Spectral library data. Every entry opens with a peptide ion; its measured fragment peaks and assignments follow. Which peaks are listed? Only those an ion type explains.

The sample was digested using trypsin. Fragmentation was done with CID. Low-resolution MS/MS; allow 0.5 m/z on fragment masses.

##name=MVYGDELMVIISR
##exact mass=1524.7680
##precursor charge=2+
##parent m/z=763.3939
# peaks
262.22=0.16 y_2; 375.37=0.41 y_3; 488.40=0.91 y_4; 489.42=0.10 y_4+i;
566.36=0.11 b_5; 587.47=0.77 y_5; 588.48=0.13 y_5+i; 808.44=0.33 b_7;
809.41=0.12 b_7+i; 831.59=0.53 y_7; 921.45=0.20 b_8-H2O; 939.39=0.27 b_8;
960.67=0.35 y_8; 961.64=0.11 y_8+i; 1038.44=0.49 b_9; 1039.53=0.12 b_9+i;
1075.69=0.26 y_9; 1132.71=0.62 y_10; 1151.58=0.27 b_10; 1152.55=0.12 b_10+i;
1264.67=0.15 b_11; 1295.74=1.00 y_11; 1296.73=0.30 y_11+i
END
Certainty: 0.99